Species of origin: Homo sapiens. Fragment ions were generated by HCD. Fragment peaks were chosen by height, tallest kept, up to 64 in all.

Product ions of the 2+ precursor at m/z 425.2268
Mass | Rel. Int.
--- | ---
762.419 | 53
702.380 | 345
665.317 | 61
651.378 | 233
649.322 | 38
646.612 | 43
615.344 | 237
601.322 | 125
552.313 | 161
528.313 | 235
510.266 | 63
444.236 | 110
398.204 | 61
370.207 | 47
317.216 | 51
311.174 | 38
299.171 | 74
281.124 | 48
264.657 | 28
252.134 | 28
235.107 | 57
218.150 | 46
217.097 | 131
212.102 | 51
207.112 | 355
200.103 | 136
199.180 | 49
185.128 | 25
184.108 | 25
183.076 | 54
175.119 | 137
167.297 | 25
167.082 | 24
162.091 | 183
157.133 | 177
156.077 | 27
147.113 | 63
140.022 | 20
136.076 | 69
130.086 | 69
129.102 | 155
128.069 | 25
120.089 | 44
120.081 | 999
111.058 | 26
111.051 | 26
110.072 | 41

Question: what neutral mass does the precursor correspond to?
Neutral mass: 848.439 Da; formula: (m/z − 1.00728) × 2.

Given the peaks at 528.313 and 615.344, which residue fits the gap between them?
The gap equals 87.031 and corresponds to serine (S), which has a residue mass of 87.032.

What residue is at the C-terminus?
Lysine [K].

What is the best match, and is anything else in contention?
#1 FSSPNVAK | 99%

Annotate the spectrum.
120.081 -> immonium F, 129.102 -> y1-H2O, 130.086 -> y1-NH3, 147.113 -> y1, 184.108 -> internal-PN-CO, 207.112 -> a2, 212.102 -> internal-PN, 217.097 -> b2-H2O, 218.150 -> y2, 235.107 -> b2, 264.657 -> y5++, 299.171 -> y6-H2O++, 317.216 -> y3, 398.204 -> internal-SPNV, 528.313 -> y5, 615.344 -> y6, 702.380 -> y7